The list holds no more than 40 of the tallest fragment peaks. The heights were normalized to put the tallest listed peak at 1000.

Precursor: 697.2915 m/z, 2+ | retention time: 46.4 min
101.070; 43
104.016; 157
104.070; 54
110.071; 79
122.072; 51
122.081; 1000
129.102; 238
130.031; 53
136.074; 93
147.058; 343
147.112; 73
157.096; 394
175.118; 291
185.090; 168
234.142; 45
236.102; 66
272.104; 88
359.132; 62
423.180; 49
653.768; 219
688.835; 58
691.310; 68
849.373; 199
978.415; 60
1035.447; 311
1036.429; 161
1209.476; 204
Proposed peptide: SPC[+71.0371]GEGTNTWDR - 90%
Modified residues: propionamide on C3
Chemical formula: C56H84N18O22S
Mass error: -3.1 ppm
Bonds covered: 7 of 11
Observed mass: 1392.568 Da
Explained peaks: 175.118 (y1+ +R), 691.310 (y5+), 849.373 (y7+ +GT), 978.415 (y8+ +E), 1035.447 (y9+ +G), 1209.476 (y10+ +C[+71.0371]), 653.768 (y11++ +P), 185.090 (b2+ +SP), 359.132 (b3+ +C[+71.0371]), 157.096 (a2+), 272.104 (internal PC[+71.0371])

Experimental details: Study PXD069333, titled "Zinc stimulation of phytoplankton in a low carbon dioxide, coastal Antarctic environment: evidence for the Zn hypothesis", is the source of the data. The sample: organism: marine phytoplankton community (marine metagenome); material: seawater particulate biomass on GFF filter; setting: coastal Antarctic surface ocean, shipboard incubation; treatment: iron. The digestion used trypsin. Acquisition instrument: Orbitrap Fusion.